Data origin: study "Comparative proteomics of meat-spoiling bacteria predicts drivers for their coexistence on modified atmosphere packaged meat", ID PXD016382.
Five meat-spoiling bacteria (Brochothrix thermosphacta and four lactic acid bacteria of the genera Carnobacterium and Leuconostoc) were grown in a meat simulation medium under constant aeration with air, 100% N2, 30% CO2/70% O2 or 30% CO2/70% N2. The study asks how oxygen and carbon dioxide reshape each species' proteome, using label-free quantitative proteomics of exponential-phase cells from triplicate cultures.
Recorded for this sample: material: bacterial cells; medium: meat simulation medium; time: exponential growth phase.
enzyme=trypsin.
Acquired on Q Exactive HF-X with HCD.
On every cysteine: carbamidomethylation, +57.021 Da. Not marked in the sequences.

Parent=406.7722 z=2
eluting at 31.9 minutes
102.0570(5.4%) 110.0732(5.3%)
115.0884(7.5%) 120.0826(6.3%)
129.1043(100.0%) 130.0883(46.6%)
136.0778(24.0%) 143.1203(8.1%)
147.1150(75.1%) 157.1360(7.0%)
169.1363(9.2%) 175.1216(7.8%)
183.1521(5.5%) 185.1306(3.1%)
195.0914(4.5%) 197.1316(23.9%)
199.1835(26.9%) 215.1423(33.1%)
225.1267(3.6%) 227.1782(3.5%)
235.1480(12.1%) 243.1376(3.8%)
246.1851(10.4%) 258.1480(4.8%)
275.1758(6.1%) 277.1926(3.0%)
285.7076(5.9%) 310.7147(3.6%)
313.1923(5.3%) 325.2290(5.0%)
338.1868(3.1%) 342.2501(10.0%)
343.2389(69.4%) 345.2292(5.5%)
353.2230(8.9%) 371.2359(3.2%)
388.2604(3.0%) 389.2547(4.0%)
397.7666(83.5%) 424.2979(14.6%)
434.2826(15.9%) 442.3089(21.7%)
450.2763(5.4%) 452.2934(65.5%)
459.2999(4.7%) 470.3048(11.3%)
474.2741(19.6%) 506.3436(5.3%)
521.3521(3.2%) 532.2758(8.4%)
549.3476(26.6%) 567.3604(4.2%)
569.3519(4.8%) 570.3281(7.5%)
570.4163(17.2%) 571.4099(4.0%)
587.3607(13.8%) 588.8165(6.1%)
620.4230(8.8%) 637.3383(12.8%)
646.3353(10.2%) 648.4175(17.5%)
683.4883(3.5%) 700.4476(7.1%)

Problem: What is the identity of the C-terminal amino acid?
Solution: Lysine, i.e. K.

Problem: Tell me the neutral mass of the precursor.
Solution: In daltons, 811.530, from (m/z − 1.00728) × 2.

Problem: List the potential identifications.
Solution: ELKVPVK (near certain)

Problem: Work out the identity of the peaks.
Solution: 102.0570 a1, 129.1043 y1-H2O, 130.0883 y1-NH3, 147.1150 y1, 169.1363 int. VP-CO, 197.1316 int. VP, 215.1423 a2, 225.1267 b2-H2O, 243.1376 b2, 246.1851 y2, 275.1758 b5-H2O++, 277.1926 y5-NH3++, 285.7076 y5++, 325.2290 y3-H2O, 342.2501 y6++, 343.2389 y3, 353.2230 b3-H2O, 371.2359 b3, 397.7666 prec-H2O++, 424.2979 y4-H2O, 442.3089 y4, 452.2934 b4-H2O, 470.3048 b4, 549.3476 b5-H2O, 567.3604 b5, 648.4175 b6-H2O, 683.4883 y6
Further peaks fit a co-eluting peptide: IIQAIQK [z=2] - 227.1782 b2, 388.2604 y3, 459.2999 y4, 587.3607 y5, 700.4476 y6